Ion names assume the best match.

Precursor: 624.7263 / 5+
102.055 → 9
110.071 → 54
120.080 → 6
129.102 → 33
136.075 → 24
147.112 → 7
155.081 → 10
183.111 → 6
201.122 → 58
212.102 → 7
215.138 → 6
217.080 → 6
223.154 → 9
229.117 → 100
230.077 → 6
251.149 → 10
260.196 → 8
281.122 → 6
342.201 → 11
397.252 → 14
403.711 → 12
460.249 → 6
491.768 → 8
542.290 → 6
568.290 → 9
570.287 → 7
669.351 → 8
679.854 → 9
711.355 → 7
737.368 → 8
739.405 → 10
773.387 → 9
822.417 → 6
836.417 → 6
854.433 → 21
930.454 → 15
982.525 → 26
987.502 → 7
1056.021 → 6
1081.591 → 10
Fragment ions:
y1	147.112
y2	260.196
y3	397.252
y6	739.405
y7	854.433
y8	982.525
y8 2+	491.768
y9	1081.591
y11 2+	679.854
y12 2+	737.368
y14 2+	822.417
y16 2+	930.454
b2	229.117
b3	342.201
y1-H2O	129.102
y7-H2O	836.417
a2	201.122
internal PG	155.081
internal PGG	212.102
internal SE	217.080
internal HI-CO	223.154
internal DN	230.077
internal HI	251.149
imm E	102.055
imm H	110.071
imm Y	136.075
Peptide call: VELPGGSTGLVHISEVADNYVKDINDHLK (0.90)
Mods: none
Precursor mass error: +0.5 ppm
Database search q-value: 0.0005
From protein: Uncharacterized protein YabR (yabR, P37560)
Peptide ends: one end was not made by the enzyme

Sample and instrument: The biological material was derived from Bacillus subtilis subsp. subtilis str. 168. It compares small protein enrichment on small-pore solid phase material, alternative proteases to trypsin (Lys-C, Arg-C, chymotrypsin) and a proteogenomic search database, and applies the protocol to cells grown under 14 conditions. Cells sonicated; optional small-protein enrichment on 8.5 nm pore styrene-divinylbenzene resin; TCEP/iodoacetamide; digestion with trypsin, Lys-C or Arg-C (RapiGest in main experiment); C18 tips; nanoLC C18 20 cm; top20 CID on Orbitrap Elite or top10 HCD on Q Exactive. Conditions of this sample: strain: 168 trp+; material: cells (intracellular proteins); extract: Lys-C digest; method: Q Exactive, HCD. For digestion, trypsin was used. Fragment ions were generated by HCD.